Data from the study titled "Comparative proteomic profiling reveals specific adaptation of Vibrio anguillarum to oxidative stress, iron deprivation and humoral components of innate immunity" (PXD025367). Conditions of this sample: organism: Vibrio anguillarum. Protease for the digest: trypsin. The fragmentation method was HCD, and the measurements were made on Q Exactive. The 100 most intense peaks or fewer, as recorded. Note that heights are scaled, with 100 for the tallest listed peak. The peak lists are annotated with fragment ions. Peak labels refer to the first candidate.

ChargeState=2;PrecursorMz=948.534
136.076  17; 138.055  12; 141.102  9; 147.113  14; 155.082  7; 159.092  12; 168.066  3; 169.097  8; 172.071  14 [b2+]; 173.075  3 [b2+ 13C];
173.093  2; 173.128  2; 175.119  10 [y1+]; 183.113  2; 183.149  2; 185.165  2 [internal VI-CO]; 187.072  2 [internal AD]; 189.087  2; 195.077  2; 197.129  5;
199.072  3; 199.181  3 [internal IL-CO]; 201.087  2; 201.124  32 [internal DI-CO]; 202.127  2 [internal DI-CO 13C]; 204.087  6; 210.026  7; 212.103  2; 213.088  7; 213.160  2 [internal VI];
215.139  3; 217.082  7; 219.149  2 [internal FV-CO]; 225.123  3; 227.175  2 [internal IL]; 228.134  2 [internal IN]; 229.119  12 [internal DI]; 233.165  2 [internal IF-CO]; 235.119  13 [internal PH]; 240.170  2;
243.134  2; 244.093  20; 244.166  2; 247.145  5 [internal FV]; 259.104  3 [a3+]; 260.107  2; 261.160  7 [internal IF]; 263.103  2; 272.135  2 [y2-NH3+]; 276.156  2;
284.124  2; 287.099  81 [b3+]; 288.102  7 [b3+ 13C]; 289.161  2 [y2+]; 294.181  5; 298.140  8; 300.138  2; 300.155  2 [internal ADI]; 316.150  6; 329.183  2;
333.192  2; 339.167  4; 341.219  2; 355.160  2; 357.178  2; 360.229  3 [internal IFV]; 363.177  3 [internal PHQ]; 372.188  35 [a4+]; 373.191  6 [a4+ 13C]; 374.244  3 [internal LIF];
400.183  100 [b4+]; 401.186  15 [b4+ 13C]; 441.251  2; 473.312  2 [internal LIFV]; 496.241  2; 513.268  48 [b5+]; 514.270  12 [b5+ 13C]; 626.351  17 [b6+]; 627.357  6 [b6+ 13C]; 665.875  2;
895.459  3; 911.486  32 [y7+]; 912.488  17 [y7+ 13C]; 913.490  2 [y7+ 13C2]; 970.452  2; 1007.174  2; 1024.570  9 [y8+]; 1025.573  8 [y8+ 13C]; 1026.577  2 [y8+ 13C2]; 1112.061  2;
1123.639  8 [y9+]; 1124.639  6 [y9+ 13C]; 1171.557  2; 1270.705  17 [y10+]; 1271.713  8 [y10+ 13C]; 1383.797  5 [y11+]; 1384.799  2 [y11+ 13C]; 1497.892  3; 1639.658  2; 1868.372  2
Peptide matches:
1) (carb)-GADILIFVIPHQFINR 90%
Share of listed intensity explained: 72% | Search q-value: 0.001 | Stretches of unproven order: G1-A2, P10-I14